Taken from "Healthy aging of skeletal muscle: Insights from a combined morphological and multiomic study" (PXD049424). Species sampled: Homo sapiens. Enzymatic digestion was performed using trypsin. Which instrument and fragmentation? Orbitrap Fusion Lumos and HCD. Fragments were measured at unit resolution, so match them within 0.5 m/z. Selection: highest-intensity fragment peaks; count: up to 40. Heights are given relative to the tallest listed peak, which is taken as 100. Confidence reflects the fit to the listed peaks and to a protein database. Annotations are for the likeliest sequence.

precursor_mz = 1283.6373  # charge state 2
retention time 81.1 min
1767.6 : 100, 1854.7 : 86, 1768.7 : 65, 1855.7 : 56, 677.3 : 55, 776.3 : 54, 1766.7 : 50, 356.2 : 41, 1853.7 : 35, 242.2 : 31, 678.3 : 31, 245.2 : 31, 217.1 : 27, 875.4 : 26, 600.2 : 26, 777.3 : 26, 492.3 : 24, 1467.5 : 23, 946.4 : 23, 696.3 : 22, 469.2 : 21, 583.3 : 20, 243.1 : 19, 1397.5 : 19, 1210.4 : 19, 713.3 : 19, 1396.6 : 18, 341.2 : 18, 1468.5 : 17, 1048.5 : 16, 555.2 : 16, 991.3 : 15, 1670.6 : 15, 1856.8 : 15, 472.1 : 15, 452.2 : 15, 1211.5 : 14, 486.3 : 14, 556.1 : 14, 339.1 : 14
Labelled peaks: 492.3: y4 | 677.3: y6 | 776.3: y7 | 875.4: y8 | 946.4: y9 | 1396.6: y13 | 1467.5: y14 | 1766.7: y17 | 1853.7: y18 | 245.2: b2 | 486.3: b4 | 600.2: b5 | 713.3: b6 | 341.2: b3-NH3 | 469.2: b4-NH3 | 583.3: b5-NH3 | 696.3: b6-NH3 | 217.1: a2 | 1210.4: y11 or b12-NH3 | 678.3: y6 13C | 777.3: y7 13C | 1397.5: y13 13C | 1468.5: y14 13C
Plausible peptides: {"LMLQNISPSDAGEYTAVVGQLECK": "firm, 99%"}
PTMs: none; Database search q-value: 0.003; Source protein: Titin (TTN, Q8WZ42); Order taken from the database: L1-M2, L3-Q4, P8-D10, G12-T15, G19-Q20, L21-K24